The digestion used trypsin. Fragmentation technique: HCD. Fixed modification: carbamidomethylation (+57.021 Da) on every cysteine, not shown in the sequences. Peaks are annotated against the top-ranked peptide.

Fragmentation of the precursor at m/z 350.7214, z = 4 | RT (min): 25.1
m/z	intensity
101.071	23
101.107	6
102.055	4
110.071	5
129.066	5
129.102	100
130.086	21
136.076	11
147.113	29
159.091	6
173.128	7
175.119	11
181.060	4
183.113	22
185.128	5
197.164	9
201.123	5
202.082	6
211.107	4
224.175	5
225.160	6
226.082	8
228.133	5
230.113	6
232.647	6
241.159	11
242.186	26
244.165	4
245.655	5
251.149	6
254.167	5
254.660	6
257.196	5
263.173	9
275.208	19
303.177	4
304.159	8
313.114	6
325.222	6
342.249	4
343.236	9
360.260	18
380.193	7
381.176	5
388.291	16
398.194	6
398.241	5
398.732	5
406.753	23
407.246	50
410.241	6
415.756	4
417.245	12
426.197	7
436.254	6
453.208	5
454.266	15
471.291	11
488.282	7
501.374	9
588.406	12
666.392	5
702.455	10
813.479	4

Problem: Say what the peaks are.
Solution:
immonium Q: 101.071
a1+: 101.107
y1-H2O+: 129.102
y1-NH3+: 130.086
y1+: 147.113
int(SL-CO): 173.128
int(SL-H2O): 183.113
int(SL): 201.123
int(NS): 202.082
b2-H2O+: 224.175
b2-NH3+: 225.160
int(QV): 228.133
int(TQ): 230.113
b2+: 242.186
y2-H2O+: 257.196
y2+: 275.208
b3-H2O+: 325.222
b3+: 343.236
y3+: 388.291
y7-H2O++: 406.753
y7-NH3++: 407.246
y7++: 415.756
b4-NH3+: 454.266
b4+: 471.291
y4+: 501.374
y5+: 588.406
y6+: 702.455
y7-NH3+: 813.479

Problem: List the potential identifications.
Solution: KLTQVQNSLLKK
Confidence: 0.99

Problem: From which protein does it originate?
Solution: Polyamine-modulated factor 1-binding protein 1 (PMFBP1, Q8TBY8), residues 416 to 427.

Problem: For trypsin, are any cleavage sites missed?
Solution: The count is 2, after K1 and K11.

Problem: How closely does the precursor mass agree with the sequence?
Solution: The m/z calculates to 350.7212, so the error is +0.5 ppm.

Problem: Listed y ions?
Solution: y1, y2, y3, y4, y5, y6 and y7.